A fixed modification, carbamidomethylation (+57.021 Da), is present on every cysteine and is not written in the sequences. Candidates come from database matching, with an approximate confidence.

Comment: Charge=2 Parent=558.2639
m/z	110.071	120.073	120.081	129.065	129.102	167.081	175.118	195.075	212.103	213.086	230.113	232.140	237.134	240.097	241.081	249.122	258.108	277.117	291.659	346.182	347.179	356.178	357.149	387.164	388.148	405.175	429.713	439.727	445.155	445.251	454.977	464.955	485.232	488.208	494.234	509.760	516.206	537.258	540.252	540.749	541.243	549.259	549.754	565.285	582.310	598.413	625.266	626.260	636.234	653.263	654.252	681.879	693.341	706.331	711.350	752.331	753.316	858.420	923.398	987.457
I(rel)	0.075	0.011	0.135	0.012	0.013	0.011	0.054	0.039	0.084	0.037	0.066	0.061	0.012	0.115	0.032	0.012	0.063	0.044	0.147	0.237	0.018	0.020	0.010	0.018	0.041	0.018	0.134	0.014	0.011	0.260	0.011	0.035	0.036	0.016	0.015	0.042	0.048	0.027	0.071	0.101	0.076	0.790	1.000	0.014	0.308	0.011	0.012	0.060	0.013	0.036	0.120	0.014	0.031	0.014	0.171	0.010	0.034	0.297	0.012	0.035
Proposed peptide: QEFEHVNGR
Reliability: almost certain, 99%
Mods: none | Explained intensity: 86% | Species: Homo sapiens | Neutral mass: 1114.513 Da | Order not shown by the fragments: none
Peak annotations:
* 175.118 = y1
* 232.140 = y2
* 346.182 = y3
* 445.251 = y4
* 582.310 = y5
* 291.659 = y5^2
* 711.350 = y6
* 356.178 = y6^2
* 858.420 = y7
* 429.713 = y7^2
* 987.457 = y8
* 494.234 = y8^2
* 258.108 = b2
* 405.175 = b3
* 565.285 = y5-NH3
* 693.341 = y6-H2O
* 485.232 = y8-H2O^2
* 240.097 = b2-H2O
* 241.081 = b2-NH3
* 387.164 = b3-H2O
* 388.148 = b3-NH3
* 516.206 = b4-H2O
* 653.263 = b5-H2O
* 654.252 = b5-NH3
* 752.331 = b6-H2O
* 753.316 = b6-NH3
* 923.398 = b8-H2O
* 230.113 = a2
* 549.259 = parent-H2O^2
* 549.754 = parent-NH3^2
* 237.134 = int. HV
* 249.122 = int. EF-CO
* 277.117 = int. EF
* 110.071 = immonium H
* 120.081 = immonium F

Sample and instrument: Organism(s): Homo sapiens. The experiment used HCD for fragmentation.